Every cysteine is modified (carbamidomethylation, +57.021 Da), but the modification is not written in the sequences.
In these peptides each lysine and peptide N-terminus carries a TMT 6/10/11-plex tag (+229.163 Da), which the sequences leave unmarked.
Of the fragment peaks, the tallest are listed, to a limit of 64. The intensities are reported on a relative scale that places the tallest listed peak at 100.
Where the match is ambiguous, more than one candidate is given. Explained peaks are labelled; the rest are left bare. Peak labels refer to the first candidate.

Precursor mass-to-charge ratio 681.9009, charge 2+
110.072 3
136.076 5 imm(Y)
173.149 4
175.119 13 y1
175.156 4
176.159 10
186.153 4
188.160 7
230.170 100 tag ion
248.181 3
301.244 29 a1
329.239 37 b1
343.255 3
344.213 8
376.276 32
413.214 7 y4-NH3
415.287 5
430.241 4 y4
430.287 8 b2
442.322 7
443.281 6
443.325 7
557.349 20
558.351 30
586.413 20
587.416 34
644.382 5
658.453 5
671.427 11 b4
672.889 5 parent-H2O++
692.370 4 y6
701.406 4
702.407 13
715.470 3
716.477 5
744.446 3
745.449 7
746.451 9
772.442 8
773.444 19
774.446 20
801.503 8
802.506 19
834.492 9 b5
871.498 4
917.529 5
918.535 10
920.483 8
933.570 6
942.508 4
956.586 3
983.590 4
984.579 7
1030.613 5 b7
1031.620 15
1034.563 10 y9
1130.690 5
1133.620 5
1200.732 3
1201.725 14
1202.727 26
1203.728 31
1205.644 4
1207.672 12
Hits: {"VTQLYVPASR": "99%"}
Molecular formula: C59[13C]4H104N15[15N]O17
Error: +0.2 ppm
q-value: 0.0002
Order taken from the database: Q3-L4, A8-S9

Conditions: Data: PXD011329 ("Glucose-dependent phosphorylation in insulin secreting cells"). This one is from Rattus norvegicus. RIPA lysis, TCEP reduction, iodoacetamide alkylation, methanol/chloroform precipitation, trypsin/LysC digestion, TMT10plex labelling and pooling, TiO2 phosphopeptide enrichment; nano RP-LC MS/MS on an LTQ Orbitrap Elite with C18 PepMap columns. Proteins were digested with trypsin. MS/MS acquired on LTQ Orbitrap Elite.